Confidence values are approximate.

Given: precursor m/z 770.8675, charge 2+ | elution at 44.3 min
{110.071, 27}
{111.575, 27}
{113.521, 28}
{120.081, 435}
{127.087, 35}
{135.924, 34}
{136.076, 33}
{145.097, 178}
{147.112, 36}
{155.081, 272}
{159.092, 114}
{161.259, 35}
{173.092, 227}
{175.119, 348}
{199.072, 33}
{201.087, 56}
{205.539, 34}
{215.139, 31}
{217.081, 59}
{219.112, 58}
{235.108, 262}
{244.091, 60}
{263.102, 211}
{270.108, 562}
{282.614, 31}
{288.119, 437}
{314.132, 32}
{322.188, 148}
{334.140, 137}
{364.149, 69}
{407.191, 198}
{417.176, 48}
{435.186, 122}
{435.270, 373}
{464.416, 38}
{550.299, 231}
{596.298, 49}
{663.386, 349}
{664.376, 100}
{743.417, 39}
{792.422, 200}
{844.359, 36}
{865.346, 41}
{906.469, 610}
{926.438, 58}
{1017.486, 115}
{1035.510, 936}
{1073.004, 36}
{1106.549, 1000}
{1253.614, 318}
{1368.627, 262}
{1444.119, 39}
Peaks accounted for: {"y1+": 175.119, "y2+": 322.188, "y3+": 435.270, "y4+": 550.299, "y5+": 663.386, "y6+": 792.422, "y7+": 906.469, "y8+": 1035.510, "y9+": 1106.549, "y10+": 1253.614, "y11+": 1368.627, "b2+": 173.092, "b3+": 288.119, "b4+": 435.186, "b2-H2O+": 155.081, "b3-H2O+": 270.108, "b4-H2O+": 417.176, "a2+": 145.097, "a4+": 407.191, "internal TD-H2O": 199.072, "internal AE": 201.087, "internal TD": 217.081, "internal FA": 219.112, "internal DF-CO": 235.108, "internal EN": 244.091, "internal DF": 263.102, "internal DFA": 334.140, "internal TDF": 364.149, "immonium F": 120.081}
Proposed peptide: ATDFAENELDLFR [firm, 99%]
Molecular formula: C68H101N17O24 | Calculated mass: 1539.7205 Da | Cleavages seen: 11 of 12 | Neutral mass: 1539.720 Da

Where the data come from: The sample was obtained from Homo sapiens. Sample conditions: run type: fraction series; strain: Hep3B; material: cells; health: hepatocellular carcinoma; method: Q Exactive, data-dependent LC-MS/MS; fraction: fraction 2. Tandem mass spectra were obtained by HCD.